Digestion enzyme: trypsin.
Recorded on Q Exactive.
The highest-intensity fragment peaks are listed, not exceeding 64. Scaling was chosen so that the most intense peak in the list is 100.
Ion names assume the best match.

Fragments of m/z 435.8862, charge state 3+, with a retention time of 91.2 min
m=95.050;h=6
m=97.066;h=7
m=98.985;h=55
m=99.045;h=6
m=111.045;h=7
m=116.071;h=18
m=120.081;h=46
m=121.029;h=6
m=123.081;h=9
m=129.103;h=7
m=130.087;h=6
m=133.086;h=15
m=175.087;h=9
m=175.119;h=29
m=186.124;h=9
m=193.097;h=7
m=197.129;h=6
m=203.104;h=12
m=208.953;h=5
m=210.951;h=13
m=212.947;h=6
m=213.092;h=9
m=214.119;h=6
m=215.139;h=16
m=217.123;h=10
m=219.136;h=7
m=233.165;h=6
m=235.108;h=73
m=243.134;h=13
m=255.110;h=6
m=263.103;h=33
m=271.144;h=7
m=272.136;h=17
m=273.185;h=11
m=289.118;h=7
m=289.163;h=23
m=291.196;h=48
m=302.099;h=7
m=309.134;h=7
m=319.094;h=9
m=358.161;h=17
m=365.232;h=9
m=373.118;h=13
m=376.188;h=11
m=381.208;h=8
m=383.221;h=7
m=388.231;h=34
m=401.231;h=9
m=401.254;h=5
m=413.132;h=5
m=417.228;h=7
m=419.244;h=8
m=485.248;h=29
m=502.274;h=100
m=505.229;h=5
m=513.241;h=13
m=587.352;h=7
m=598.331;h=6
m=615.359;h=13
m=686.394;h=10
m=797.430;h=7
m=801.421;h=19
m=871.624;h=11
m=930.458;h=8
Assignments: 175.119 [y1+]; 289.163 [y2+]; 388.231 [y3+]; 502.274 [y4+]; 615.359 [y5+]; 686.394 [y6+]; 801.421 [y7+]; 930.458 [y8+]; 263.103 [b2+]; 376.188 [b3+]; 505.229 [b4+]; 272.136 [y2-NH3+]; 485.248 [y4-NH3+]; 598.331 [y5-NH3+]; 235.108 [a2+]; 186.124 [internal NV-CO]; 214.119 [internal NV]; 215.139 [internal LE-CO]; 243.134 [internal LE]; 358.161 [internal LED]; 120.081 [Imm-F]
Candidate peptides:
- DFLEDALNVNR: 99%
Modifications: none
Monoisotopic mass: 1304.6361 Da
Precursor mass error: +0.5 ppm
Explained intensity: 54%
Observed mass: 1304.637 Da
Order taken from the database: D1-F2